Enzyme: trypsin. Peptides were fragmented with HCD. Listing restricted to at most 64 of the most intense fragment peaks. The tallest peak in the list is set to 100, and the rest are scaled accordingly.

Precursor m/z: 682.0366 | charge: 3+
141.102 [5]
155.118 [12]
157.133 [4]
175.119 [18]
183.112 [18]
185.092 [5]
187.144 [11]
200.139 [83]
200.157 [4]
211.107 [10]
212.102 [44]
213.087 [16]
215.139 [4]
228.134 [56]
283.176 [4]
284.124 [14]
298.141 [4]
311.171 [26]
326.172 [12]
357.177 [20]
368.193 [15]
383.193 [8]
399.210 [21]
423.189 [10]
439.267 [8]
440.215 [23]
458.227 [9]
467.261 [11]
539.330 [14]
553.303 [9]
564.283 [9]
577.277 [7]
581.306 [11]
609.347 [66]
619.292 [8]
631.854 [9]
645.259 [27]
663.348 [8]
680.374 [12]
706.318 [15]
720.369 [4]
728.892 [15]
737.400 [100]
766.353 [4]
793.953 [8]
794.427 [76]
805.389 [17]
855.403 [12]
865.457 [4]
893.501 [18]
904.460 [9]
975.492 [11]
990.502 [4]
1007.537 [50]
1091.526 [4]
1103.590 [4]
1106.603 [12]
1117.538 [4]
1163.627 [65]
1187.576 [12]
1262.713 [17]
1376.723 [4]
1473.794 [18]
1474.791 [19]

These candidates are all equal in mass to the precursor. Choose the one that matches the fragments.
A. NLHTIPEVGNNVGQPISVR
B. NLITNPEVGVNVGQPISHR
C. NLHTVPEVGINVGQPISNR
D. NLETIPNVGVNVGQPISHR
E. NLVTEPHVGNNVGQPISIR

Pick D, NLETIPNVGVNVGQPISHR. Count the b and y ions that match: 2 for A, 12 for B, 2 for C, 17 for D and 2 for E.

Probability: 0.99
Ion assignments:
175.119 y1
399.210 y3
609.347 y5
737.400 y6
794.427 y7
893.501 y8
1007.537 y9
1106.603 y10
1163.627 y11
1262.713 y12
631.854 y12^2
1376.723 y13
1473.794 y14
793.953 y15^2
228.134 b2
357.177 b3
458.227 b4
720.369 y6-17
990.502 y9-17
728.892 y14-17^2
211.107 b2-17
440.215 b4-18
553.303 b5-18
200.139 a2
187.144 internal TI-28
212.102 internal PN
215.139 internal TI
311.171 internal PNV
368.193 internal PNVG
467.261 internal PNVGV
581.306 internal PNVGVN
1474.791 y14 isotope